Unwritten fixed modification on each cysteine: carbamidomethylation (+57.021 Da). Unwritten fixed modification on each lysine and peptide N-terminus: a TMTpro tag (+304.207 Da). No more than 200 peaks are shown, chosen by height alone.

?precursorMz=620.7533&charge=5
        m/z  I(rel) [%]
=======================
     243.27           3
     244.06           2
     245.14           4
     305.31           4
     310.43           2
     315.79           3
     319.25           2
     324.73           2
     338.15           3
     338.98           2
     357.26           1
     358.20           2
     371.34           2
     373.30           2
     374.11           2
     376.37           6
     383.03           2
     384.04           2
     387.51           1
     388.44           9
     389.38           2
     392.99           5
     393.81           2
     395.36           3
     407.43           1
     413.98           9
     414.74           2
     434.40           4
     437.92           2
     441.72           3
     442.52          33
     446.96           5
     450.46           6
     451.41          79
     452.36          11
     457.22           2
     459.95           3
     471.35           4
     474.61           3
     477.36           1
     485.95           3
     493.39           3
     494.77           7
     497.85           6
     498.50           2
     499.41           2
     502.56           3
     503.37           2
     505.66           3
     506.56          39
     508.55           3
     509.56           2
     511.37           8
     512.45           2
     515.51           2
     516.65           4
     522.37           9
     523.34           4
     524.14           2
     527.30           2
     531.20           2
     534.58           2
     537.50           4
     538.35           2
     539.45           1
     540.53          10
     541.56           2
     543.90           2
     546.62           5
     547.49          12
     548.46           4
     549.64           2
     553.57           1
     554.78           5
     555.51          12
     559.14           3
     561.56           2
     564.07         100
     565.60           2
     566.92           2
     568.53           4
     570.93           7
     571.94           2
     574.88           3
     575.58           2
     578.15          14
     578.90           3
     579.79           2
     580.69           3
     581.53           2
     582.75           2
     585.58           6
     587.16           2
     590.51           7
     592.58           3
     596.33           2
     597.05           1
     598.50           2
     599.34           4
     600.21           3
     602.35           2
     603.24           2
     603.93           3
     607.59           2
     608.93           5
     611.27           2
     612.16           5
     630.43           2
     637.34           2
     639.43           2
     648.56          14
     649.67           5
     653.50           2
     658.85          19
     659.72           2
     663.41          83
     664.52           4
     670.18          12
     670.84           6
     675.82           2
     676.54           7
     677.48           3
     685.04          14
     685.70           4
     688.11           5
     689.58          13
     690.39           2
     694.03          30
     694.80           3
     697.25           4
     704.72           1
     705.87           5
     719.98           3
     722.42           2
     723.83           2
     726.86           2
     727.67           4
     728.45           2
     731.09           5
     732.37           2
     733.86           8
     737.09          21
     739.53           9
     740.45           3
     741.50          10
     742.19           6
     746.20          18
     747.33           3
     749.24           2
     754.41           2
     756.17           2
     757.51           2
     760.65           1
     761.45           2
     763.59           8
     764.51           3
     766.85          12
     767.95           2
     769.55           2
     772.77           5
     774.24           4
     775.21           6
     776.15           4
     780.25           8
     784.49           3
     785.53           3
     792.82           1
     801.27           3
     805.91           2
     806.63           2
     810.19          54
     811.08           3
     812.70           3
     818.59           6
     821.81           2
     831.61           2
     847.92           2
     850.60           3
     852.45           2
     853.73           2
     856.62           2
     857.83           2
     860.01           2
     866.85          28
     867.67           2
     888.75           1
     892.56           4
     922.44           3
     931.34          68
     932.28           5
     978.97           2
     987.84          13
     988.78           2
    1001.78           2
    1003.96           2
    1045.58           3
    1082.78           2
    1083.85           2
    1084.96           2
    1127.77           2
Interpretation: ELTDEEAERLQLEIDQKK, probability 99%
Mods: only the fixed ones
Calculated monoisotopic mass: 3098.7281 Da
Precursor mass error: +0.7 ppm
Protein: Nuclear migration protein nudC (NUDC, Q9Y266)
Position in protein: 106-123
Residues the ladder does not order: E1-L2, A7-R9
Assignments: 442.52 is y2^2 | 451.41 is y1 | 452.36 is y1 isotope | 506.56 is y3^2 | 547.49 is b2 | 548.46 is b2 isotope | 564.07 is y4^2 | 648.56 is b3 | 649.67 is b3 isotope | 685.04 is y6^2 | 689.58 is b9^2 | 694.03 is y12^3 | 737.09 is b10-H2O^2 or y13^3 | 741.50 is y7^2 | 746.20 is b10^2 | 763.59 is b4 | 764.51 is b4 isotope | 810.19 is b11^2 | 866.85 is b12^2 | 892.56 is b5 | 931.34 is b13^2 | 987.84 is b14^2

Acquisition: Species sampled: Homo sapiens. Sample conditions: strain: HEK293T; material: cell lysate, soluble fraction after heating; treatment: thermal gradient 42-62 °C (PISA). The digesting enzyme was trypsin. MS instrument: Orbitrap Eclipse | fragmentation: CID. The fragment scans are low resolution (about ±0.5 m/z).